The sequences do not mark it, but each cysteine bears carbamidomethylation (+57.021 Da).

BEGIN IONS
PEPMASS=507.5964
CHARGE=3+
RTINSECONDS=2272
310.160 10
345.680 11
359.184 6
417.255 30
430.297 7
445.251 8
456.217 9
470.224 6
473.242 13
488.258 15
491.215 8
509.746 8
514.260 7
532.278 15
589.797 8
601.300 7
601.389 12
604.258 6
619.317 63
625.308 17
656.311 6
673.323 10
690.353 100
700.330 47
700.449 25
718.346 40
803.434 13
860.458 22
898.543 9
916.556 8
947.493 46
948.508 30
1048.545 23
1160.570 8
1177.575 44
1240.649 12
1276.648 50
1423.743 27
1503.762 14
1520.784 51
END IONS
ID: PFVETSGLASDNRK, secure, 99%
Formula: C65H105N19O23
Calculated monoisotopic mass: 1519.7631 Da
Precursor mass error: +2.8 ppm
Matched intensity: 68%
Cleavages seen: 11 of 13
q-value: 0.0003
Source protein: 1-acyl-sn-glycerol-3-phosphate acyltransferase (Fjoh_0989, A5FLA3)
Specificity: one end was not made by the enzyme
Order not shown by the fragments: N12-K14
Peak labels:
310.160,y5²⁺
345.680,y6²⁺
417.255,y3
473.242,b4
532.278,y4
601.300,y5-H2O
619.317,y5
673.323,y6-NH3
690.353,y6
700.330,b7-H2O
718.346,b7
803.434,y7
860.458,y8
947.493,y9
1048.545,y10
1160.570,y11-NH3
1177.575,y11
1276.648,y12
1423.743,y13

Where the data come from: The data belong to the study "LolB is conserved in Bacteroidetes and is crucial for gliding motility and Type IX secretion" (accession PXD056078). The origin of the sample is Flavobacterium johnsoniae. The digestion used trypsin. The measurements were made on timsTOF Pro.